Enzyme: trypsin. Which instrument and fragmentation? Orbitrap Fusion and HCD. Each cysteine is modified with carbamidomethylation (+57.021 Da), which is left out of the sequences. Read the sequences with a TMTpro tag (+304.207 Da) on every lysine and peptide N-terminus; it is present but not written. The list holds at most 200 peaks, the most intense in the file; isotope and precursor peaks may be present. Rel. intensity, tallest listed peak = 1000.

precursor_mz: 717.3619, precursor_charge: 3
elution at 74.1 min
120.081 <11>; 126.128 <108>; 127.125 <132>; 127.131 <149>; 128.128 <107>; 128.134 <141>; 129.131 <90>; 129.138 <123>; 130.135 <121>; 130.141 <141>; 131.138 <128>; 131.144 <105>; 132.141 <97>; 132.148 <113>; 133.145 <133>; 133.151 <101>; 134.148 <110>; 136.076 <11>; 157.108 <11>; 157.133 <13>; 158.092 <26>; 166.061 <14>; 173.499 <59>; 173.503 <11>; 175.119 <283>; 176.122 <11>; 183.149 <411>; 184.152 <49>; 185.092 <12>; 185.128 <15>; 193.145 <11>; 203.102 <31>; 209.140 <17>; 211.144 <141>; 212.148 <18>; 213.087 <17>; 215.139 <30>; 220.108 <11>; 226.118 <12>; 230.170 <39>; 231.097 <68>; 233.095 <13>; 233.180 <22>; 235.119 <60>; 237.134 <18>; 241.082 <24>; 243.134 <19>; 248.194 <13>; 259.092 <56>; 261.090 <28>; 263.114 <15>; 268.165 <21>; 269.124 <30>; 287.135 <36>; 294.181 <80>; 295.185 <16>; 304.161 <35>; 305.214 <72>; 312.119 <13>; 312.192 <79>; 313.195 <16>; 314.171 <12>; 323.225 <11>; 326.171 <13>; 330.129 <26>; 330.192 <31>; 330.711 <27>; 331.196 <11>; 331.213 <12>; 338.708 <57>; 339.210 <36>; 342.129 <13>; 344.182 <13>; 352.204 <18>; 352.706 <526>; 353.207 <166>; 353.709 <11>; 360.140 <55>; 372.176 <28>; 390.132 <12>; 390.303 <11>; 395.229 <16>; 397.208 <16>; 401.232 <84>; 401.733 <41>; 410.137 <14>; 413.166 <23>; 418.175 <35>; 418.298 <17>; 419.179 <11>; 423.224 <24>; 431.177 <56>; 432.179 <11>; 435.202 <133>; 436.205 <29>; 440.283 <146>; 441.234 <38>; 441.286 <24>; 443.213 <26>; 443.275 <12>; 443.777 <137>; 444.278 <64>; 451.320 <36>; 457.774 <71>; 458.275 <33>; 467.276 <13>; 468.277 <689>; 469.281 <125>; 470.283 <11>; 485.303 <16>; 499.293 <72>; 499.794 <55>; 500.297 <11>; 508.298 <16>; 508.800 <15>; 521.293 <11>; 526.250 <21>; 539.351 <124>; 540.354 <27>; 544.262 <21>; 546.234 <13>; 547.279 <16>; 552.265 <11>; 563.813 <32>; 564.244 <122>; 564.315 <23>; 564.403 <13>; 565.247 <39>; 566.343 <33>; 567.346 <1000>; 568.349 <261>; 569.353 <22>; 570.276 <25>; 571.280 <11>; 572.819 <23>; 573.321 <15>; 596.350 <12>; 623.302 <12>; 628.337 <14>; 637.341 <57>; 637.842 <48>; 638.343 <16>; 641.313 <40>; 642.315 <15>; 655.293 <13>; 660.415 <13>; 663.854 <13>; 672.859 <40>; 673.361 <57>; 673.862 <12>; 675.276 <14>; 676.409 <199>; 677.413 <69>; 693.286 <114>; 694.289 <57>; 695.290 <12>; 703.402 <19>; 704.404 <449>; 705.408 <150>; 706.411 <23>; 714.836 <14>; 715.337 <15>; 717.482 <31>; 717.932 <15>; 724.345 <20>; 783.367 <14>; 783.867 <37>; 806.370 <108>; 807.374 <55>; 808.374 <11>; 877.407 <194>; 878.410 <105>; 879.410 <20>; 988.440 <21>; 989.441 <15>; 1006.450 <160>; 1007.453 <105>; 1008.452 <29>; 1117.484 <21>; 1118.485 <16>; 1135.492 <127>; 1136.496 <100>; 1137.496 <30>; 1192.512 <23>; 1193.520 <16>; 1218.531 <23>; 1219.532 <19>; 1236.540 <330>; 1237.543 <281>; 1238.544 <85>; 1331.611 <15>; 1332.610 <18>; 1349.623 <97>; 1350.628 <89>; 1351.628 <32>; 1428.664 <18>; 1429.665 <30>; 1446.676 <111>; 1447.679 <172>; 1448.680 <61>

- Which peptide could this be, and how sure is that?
  1. YVHPLTEEAIEEMER	0.99

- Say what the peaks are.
  567.35: b2; 468.28: b1; 352.71: b3²⁺; 704.40: b3; 183.15: internal PL-CO; 1236.54: y10; 175.12: y1; 1237.54: y10 13C; 568.35: b2 13C; 676.41: a3; 877.41: y7; 1447.68: y12 13C; 353.21: b3²⁺ 13C; 1006.45: y8; 705.41: b3 13C; 127.13: reporter; 440.28: a1; 130.14: reporter; 128.13: reporter; 211.14: internal PL; 133.15: reporter; 435.20: y3; 127.13: reporter; 131.14: reporter; 1135.49: y9; 469.28: b1 13C; 539.35: a2; 129.14: reporter; 564.24: y4; 130.14: reporter; 693.29: y5; 132.15: reporter; 1446.68: y12; 134.15: reporter; 806.37: y6; 126.13: reporter; 128.13: reporter; 131.14: reporter; 1007.45: y8 13C; 878.41: y7 13C; 133.15: reporter; 1136.50: y9 13C; 1349.62: y11; 132.14: reporter; 129.13: reporter; 1350.63: y11 13C; 1238.54: y10 13C2; 401.23: b4²⁺; 294.18: internal PLT-H2O; 312.19: internal PLT; 499.29: b6-H2O²⁺; 305.21: whole tag; 457.77: b5²⁺; 677.41: a3 13C; 231.10: internal TE; 1448.68: y12 13C2; 235.12: internal HP; 673.36: b9²⁺ 13C; 694.29: y5 13C; 637.34: b8²⁺; 259.09: internal EE; 431.18: internal TEEA; 360.14: internal TEE; 807.37: y6 13C; 499.79: b6-H2O²⁺ 13C; 184.15: internal PL-CO 13C; 637.84: b8²⁺ 13C; 401.73: b4²⁺ 13C; 672.86: b9²⁺; 641.31: internal PLTEEA; 565.25: y4 13C; 441.23: internal PLTE; 287.14: y2-NH3; 418.18: y3-NH3; 304.16: y2; 458.28: b5²⁺ 13C; 1351.63: y11 13C2; 563.81: b7-H2O²⁺; 203.10: internal TE-CO; 215.14: internal LT; 1429.67: y12-H2O 13C; 1137.50: y9 13C2; 436.21: y3 13C; 1008.45: y8 13C2; 261.09: internal EM; 372.18: internal IEE; 540.35: a2 13C; 443.21: internal EEAI; 330.13: internal EEA; 158.09: y1-NH3; 570.28: internal PLTEE; 241.08: internal EE-H2O; 441.29: a1 13C; 564.32: b7-H2O²⁺ 13C; 572.82: b7²⁺; 706.41: b3 13C2; 1218.53: y10-H2O; 569.35: b2 13C2; 1117.48: y9-H2O; 988.44: y8-H2O; 879.41: y7 13C2; 1219.53: y10-H2O 13C; 243.13: internal IE; 212.15: internal PL 13C; 237.13: internal VH; 1332.61: y11-H2O 13C; 1428.66: y12-H2O; 213.09: internal TE-H2O; 209.14: internal VH-CO; 295.19: internal PLT-H2O 13C; 313.20: internal PLT 13C; 1118.49: y9-H2O 13C; 508.30: b6²⁺; 638.34: b8²⁺ 13C2; 642.32: internal PLTEEA 13C; 508.80: b6²⁺ 13C; 989.44: y8-H2O 13C; 1331.61: y11-H2O; 715.34: y12-H2O²⁺ 13C; 185.13: internal AI; 573.32: b7²⁺ 13C; 714.84: y12-H2O²⁺; 783.37: y13-H2O²⁺; 628.34: b8-H2O²⁺; 675.28: y5-H2O; 546.23: y4-H2O; 342.13: internal TEE-H2O; 233.10: internal EM-CO; 344.18: internal LTE; 326.17: internal LTE-H2O; 157.13: internal AI-CO; 663.85: b9-H2O²⁺; 312.12: internal EEA-H2O; 695.29: y5 13C2; 673.86: b9²⁺ 13C2; 390.13: internal EEM; 314.17: internal EAI; 419.18: y3-NH3 13C; 176.12: y1 13C; 500.30: b6-H2O²⁺ 13C2; 808.37: y6 13C2; 571.28: internal PLTEE 13C; 136.08: imm(Y); 353.71: b3²⁺ 13C2; 470.28: b1 13C2; 157.11: y1-H2O; 432.18: internal TEEA 13C

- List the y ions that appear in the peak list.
  y1, y2, y3, y4, y5, y6, y7, y8, y9, y10, y11 and y12.